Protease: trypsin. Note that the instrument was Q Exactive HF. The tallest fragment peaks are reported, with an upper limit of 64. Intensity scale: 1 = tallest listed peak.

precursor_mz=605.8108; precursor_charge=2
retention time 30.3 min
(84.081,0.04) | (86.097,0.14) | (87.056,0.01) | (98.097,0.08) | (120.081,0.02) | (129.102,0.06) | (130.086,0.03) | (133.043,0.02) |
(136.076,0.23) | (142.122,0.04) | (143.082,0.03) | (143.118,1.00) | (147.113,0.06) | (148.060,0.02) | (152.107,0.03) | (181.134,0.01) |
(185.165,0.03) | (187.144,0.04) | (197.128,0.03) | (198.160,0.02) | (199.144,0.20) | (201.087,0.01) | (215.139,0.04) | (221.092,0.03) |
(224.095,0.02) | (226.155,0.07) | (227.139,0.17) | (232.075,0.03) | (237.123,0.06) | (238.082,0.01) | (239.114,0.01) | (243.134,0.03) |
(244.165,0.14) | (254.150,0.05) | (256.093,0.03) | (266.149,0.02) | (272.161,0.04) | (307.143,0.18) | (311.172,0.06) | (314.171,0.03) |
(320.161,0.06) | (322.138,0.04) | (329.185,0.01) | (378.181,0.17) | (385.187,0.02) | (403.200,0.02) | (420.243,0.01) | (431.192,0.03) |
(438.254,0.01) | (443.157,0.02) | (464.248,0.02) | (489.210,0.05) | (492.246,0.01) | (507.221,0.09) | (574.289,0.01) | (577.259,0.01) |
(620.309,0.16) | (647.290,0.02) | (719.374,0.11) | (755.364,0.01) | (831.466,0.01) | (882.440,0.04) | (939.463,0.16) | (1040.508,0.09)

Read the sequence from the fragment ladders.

Given a precursor m/z of 605.8108 and a charge of 2+, the neutral mass equals 1209.607 Da.

y series, reading in from the C-terminus, initial value water plus a proton (19.018):
y1 147.113: +128.095 = K
y2 307.143: +160.030 = C(+57.02)
y3 378.181: +71.038 = A
y4 507.221: +129.040 = E
y5 620.309: +113.088 = L/I
y6 719.374: +99.065 = V
y7 882.440: +163.066 = Y
y8 939.463: +57.023 = G
y9 1040.508: +101.045 = T
From the last y ion to the intact peptide (MH+): 170.11 = L/I with the terminal +57.02

We read the b series from the N-terminus, starting from a proton (1.007):
b? 272.161: +271.154 = unidentified residues
b? 329.185: +57.024 = G
b? 492.246: +163.061 = Y

It matches [Carbamidomethyl]-LTGYVLEAC[Carbamidomethyl]K, which is 1209.606 Da by calculation. These steps cannot tell L from I.

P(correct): 85%
Peak assignments: imm. K-17 84.081 | imm. L/I 86.097 | y1-18 129.102 | y1-17 130.086 | imm. C(cam) 133.043 | imm. Y 136.076 | a1 143.118 | y1 147.113 | int EA 201.087 | int LE-28 215.139 | int GY 221.092 | int AC[Carbamidomethyl] 232.075 | int LE 243.134 | a2 244.165 | b2-18 254.150 | b2 272.161 | y2 307.143 | b3-18 311.172 | int LEA 314.171 | int GYV 320.161 | int TGY 322.138 | b3 329.185 | y3 378.181 | a4 464.248 | y4-18 489.210 | b4 492.246 | y4 507.221 | y5 620.309 | y6 719.374 | y7 882.440 | y8 939.463 | y9 1040.508